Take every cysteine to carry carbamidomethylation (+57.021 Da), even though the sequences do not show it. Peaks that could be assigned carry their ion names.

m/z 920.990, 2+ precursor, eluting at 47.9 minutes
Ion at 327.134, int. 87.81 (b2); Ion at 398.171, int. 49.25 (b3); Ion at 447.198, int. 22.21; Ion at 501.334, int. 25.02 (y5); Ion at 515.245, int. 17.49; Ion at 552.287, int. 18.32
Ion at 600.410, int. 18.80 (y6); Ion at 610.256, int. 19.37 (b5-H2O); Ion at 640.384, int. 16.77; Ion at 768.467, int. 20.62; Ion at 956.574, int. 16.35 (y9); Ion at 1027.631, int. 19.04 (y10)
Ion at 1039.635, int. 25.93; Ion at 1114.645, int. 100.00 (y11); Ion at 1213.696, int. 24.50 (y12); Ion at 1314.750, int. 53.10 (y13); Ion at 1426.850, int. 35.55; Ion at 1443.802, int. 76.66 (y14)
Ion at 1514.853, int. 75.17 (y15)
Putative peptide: YYAETVSALNEVLAKLG (0.99)
Modified residues: none; Calculated monoisotopic mass: 1839.9618 Da; Intensity explained: 78%; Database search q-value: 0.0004; Measured neutral mass: 1839.965 Da; Residues the ladder does not order: L9-E11, L13-G17

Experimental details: The sample derives from Arabidopsis thaliana. Conditions of this sample: strain: Col-0; time: 2.5 weeks growth; medium: soil, 16 hour photoperiod. The digesting enzyme was trypsin. The instrument used was Q Exactive.